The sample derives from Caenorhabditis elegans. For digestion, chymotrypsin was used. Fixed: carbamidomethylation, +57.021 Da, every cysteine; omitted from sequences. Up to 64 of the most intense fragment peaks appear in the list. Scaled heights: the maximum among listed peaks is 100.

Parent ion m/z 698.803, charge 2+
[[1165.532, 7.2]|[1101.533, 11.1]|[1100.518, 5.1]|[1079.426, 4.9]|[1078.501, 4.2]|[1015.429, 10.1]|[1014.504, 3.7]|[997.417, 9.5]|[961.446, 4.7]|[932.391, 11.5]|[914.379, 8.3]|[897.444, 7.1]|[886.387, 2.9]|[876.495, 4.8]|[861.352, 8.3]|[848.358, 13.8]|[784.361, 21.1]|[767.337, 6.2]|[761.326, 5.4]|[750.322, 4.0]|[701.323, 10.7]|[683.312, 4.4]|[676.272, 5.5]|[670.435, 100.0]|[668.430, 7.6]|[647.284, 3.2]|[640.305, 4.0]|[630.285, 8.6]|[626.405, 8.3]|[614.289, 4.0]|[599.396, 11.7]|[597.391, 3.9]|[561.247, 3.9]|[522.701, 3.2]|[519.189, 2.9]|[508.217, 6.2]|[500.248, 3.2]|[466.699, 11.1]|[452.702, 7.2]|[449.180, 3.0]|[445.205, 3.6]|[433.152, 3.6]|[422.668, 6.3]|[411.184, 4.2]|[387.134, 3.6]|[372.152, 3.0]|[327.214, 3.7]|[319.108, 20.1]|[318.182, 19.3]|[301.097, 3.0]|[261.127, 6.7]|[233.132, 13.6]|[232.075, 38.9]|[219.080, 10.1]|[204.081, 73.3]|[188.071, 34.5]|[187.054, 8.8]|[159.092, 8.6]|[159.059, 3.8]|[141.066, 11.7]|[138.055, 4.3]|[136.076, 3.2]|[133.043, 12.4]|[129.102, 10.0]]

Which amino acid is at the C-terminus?
Tryptophan (W)

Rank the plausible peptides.
CASGGKDGQAM(ox)LW
Confidence: 99%

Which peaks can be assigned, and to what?
318.18 -> y2 +LW | 1078.50 -> y10 | 1165.53 -> y11 +S | 232.08 -> b2 +CA | 319.11 -> b3 +S | 433.15 -> b5 +GG | 561.25 -> b6 +K | 676.27 -> b7 +D | 861.35 -> b9 +GQ | 932.39 -> b10 +A | 466.70 -> b10^2+ | 1079.43 -> b11 +M(ox) | 647.28 -> y5-NH3 | 1014.50 -> y10-CH4SO | 1101.53 -> y11-CH4SO | 301.10 -> b3-H2O | 422.67 -> b9-NH3^2+ | 914.38 -> b10-H2O | 1015.43 -> b11-CH4SO | 133.04 -> a1 | 204.08 -> a2 | 372.15 -> internal-DGQA | 159.09 -> imm W

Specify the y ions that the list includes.
y2, y10 and y11.

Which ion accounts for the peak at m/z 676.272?
The signal at m/z 676.272 corresponds to b7, namely the first 7 residues (CASGGKD), charge 1+.